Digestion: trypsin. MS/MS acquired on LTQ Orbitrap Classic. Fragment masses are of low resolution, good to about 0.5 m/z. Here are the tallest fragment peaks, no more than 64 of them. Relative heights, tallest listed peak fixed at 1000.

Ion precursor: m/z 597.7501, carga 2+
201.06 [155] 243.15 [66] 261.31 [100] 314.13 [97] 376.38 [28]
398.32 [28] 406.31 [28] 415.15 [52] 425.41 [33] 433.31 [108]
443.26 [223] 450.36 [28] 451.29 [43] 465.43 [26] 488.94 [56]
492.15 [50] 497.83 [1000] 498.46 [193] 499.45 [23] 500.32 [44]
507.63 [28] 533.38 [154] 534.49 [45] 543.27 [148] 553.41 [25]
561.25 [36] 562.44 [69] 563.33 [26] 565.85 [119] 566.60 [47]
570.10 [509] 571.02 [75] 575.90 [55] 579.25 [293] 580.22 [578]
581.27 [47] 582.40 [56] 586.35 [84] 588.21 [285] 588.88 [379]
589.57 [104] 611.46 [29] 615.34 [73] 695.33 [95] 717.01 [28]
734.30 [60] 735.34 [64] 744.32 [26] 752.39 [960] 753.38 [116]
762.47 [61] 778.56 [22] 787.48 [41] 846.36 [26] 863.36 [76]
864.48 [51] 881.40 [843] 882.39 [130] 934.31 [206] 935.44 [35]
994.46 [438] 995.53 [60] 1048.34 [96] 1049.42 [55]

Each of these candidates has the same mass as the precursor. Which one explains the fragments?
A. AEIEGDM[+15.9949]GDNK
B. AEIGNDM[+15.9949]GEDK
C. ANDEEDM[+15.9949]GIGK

AEIEGDM[+15.9949]GDNK (A).

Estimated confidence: very high
Identified fragments: y9 2+ 497.83; y7 752.39; y8 881.40; y5 580.22; y9 994.46; parent-H2O 2+ 588.88; b4 443.26; b9 934.31; b2 201.06; y8 iso1 882.39; y7 iso1 753.38; y4 433.31; y2 261.31; b3 314.13; b10 1048.34; y6 695.33; y8-H2O 863.36; b6 615.34; y2-H2O 243.15; y7-NH3 735.34; b7 762.47; y9 iso1 995.53; b10 iso1 1049.42; y5 iso1 581.27; b5 500.32; b9 iso1 935.44; y3 376.38; b7-H2O 744.32